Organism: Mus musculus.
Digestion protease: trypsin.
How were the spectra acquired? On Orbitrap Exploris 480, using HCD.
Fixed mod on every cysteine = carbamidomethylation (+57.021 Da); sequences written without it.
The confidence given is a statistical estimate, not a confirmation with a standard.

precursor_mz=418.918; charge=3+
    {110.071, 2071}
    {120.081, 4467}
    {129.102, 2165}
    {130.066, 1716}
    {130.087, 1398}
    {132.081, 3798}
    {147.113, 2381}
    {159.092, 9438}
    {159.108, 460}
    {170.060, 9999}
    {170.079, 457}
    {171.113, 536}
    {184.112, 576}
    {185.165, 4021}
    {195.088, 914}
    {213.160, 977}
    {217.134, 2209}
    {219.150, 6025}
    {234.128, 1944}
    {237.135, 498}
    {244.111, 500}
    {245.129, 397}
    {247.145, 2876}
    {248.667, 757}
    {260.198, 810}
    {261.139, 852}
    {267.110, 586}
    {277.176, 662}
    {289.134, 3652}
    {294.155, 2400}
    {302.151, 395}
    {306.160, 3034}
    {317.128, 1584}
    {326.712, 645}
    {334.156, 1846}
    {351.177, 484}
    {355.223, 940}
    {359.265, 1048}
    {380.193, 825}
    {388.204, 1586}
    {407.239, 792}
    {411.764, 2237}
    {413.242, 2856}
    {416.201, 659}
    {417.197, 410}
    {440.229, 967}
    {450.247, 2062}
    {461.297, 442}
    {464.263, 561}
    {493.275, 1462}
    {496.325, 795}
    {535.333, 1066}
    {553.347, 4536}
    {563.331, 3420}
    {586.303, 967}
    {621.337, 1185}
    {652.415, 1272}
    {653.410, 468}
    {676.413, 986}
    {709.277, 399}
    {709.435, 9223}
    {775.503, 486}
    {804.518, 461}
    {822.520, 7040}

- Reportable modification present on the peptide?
  No reportable modification.

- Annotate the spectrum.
  y1 +K: 147.113
y2 +I: 260.198
y3 +V: 359.265
y4 +H: 496.325
y4++: 248.667
y5 +G: 553.347
y5++: 277.176
y6 +V: 652.415
y6++: 326.712
y7 +G: 709.435
y7++: 355.223
y8 +L: 822.520
y8++: 411.764
y9++ +V: 461.297
b2 +WF: 334.156
y1-H2O: 129.102
y1-NH3: 130.087
a2: 306.160
precursor-NH3+++: 413.242
int(LG): 171.113
int(VL-CO): 185.165
int(GH): 195.088
int(VL): 213.160
int(FV-CO): 219.150
int(HV): 237.135
int(FV): 247.145
int(VGH): 294.155
int(GVGH): 351.177
int(GHVI): 407.239
imm. H: 110.071
imm. F: 120.081
imm. W: 159.092

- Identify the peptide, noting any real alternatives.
  WFVLGVGHVIK (99%)

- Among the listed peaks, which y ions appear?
  y1, y2, y3, y4, y5, y6, y7, y8 and y9.

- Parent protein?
  Peptidyl-prolyl cis-trans isomerase FKBP7 (Fkbp7, O54998), residues 80 to 90.

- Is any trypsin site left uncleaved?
  Zero.